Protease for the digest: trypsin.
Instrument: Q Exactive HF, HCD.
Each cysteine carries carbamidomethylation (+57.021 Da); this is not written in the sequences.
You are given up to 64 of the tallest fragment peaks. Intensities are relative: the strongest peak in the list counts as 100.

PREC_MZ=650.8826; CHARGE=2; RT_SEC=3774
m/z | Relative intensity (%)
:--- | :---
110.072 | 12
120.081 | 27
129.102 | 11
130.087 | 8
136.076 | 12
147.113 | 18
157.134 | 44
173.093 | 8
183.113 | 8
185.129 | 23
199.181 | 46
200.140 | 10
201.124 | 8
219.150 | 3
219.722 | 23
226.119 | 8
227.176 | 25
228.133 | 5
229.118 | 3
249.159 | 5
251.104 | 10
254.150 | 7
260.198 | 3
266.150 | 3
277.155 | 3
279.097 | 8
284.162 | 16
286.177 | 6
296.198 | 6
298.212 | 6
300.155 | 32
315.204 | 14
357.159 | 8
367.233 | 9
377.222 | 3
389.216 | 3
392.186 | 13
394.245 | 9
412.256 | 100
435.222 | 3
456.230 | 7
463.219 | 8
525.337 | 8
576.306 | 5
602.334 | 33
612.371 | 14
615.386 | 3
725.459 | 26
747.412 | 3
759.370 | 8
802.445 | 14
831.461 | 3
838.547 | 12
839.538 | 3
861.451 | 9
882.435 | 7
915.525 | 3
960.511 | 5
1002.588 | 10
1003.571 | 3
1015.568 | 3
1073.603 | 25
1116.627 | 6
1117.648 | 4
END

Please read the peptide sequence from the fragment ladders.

The neutral mass calculated from the precursor m/z 650.8826 and charge 2+ is 1299.751 Da.

Beginning at water plus a proton (19.018), read the y ions from the C-terminus:
y1 147.113: +128.095 = K
y3 315.204: +168.091 = a gap consistent with A + P
y4 412.256: +97.052 = P
y5 525.337: +113.081 = L/I
y6 612.371: +87.034 = S
y7 725.459: +113.088 = L/I
y8 838.547: +113.088 = L/I
y10 1116.627: +278.080 = a gap consistent with D + Y, or M + M(+15.99)
From the last y ion up to MH+: 184.13 = a gap consistent with A + L/I

Reading from the N-terminal end, the b series starts at a proton (1.007):
b2 185.129: +184.122 = a gap consistent with A + L/I
b3 300.155: +115.026 = D
b4 463.219: +163.064 = Y
b5 576.306: +113.087 = L/I

These singly charged ions give only part of the sequence: [gap 184.122]DYLLSLP[gap 168.091]K. Any L could be I.

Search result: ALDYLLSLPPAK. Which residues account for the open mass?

Gap 184.122 -> AL (184.121)
Gap 168.091 -> PA (168.090)
Total: 1299.744 Da calculated, 1299.751 Da from the precursor.

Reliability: secure
Peaks accounted for:
129.102	y1-H2O+
130.087	y1-NH3+
136.076	immonium Y
147.113	y1+
157.134	a2+
185.129	b2+
199.181	internal-LL-CO
200.140	y2-H2O+
201.124	y2-NH3+
227.176	internal-LL
229.118	internal-LD
249.159	internal-YL-CO
251.104	internal-DY-CO
266.150	internal-PPA
277.155	internal-YL
279.097	internal-DY
300.155	b3+
315.204	y3+
394.245	y4-H2O+
412.256	y4+
435.222	a4+
463.219	b4+
525.337	y5+
576.306	b5+
612.371	y6+
725.459	y7+
838.547	y8+
1116.627	y10+